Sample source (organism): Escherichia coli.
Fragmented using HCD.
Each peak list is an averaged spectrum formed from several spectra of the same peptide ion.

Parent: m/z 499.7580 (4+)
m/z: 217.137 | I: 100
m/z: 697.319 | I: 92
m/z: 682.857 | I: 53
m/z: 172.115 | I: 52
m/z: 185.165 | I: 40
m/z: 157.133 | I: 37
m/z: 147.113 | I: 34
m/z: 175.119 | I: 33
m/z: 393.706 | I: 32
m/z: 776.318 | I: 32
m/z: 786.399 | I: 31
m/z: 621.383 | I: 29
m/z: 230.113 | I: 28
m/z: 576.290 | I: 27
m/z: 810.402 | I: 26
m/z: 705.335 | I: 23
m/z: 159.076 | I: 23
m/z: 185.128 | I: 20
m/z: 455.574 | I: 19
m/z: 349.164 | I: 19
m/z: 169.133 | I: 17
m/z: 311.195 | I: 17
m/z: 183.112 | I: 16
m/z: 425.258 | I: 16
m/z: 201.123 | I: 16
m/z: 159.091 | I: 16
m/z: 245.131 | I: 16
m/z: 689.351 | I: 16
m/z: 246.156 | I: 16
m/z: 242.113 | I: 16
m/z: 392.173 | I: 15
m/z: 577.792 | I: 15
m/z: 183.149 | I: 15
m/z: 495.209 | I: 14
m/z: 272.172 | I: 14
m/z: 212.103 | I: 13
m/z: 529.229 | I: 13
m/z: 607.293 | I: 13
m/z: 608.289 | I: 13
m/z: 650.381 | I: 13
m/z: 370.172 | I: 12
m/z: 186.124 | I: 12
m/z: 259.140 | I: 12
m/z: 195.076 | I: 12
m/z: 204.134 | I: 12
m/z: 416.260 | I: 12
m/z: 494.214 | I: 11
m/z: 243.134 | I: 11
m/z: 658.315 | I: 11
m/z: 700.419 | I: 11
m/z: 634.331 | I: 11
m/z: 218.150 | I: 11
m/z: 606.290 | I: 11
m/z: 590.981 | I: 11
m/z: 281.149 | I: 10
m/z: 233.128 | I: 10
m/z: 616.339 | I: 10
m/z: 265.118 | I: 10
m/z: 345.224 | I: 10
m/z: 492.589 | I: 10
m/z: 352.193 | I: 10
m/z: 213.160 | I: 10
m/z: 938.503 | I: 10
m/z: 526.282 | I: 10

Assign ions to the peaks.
{"175.119": "y1", "392.173": "y3", "529.229": "y4", "265.118": "y4++", "697.319": "y6", "349.164": "y6++", "810.402": "y7", "938.503": "y8", "577.792": "y10++", "634.331": "y11++", "682.857": "y12++", "455.574": "y12+++", "245.131": "b2", "217.137": "a2"}

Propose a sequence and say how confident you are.
MLSATQPLSEKLPAHGC(+57.02)R (almost certain)

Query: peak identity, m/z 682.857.
It is y12++ at m/z 682.857: the last 12 residues (PLSEKLPAHGCR), charge 2+.

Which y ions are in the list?
y1, y3, y4, y6, y7, y8, y10, y11 and y12.

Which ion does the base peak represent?
m/z 217.137 is identified as a2, representing the first 2 residues (ML), charge 1+, minus CO.